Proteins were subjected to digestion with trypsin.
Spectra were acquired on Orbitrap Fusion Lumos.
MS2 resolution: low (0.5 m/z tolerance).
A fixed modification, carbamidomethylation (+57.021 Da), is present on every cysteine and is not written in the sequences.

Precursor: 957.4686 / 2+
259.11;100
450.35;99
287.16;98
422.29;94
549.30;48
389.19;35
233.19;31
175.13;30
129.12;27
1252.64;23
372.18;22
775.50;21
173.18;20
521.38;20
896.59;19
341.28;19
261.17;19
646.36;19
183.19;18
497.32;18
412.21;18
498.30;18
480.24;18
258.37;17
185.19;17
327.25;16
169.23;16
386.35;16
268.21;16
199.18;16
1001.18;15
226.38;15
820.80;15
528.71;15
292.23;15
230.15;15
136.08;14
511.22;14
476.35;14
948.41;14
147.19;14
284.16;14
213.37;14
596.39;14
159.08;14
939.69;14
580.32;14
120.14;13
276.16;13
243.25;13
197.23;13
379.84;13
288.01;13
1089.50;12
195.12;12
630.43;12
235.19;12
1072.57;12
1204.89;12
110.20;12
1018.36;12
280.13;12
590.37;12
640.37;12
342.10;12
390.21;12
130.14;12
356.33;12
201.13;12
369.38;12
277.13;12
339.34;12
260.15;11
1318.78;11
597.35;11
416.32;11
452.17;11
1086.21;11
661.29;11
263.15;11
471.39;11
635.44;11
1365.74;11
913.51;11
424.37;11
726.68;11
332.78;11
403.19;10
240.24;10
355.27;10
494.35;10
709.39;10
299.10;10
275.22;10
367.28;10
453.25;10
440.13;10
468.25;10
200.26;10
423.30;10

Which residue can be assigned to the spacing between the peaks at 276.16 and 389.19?
The residue mass of leucine or isoleucine (L/I) is 113.08, which matches the gap of 113.03.

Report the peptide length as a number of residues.
It contains 16 residues.

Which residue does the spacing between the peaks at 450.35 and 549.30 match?
The spacing of 98.95 matches valine (V), whose residue mass is 99.07.

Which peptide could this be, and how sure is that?
(ac)-MLYVIYAQDNANSLEK
Estimated confidence: almost certain

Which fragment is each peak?
m/z 147.19: y1
m/z 276.16: y2
m/z 389.19: y3
m/z 476.35: y4
m/z 590.37: y5
m/z 661.29: y6
m/z 775.50: y7
m/z 1018.36: y9
m/z 1089.50: y10
m/z 1252.64: y11
m/z 1365.74: y12
m/z 287.16: b2
m/z 450.35: b3
m/z 549.30: b4
m/z 896.59: b7
m/z 129.12: y1-H2O
m/z 259.11: a2
m/z 422.29: a3
m/z 521.38: a4
m/z 948.41: p-H2O²⁺
m/z 136.08: Imm-Y
m/z 390.21: y3 13C

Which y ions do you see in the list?
y1, y2, y3, y4, y5, y6, y7, y9, y10, y11 and y12.

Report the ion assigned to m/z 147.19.
That's y1 at m/z 147.19, in other words the last residue (K), charge 1+.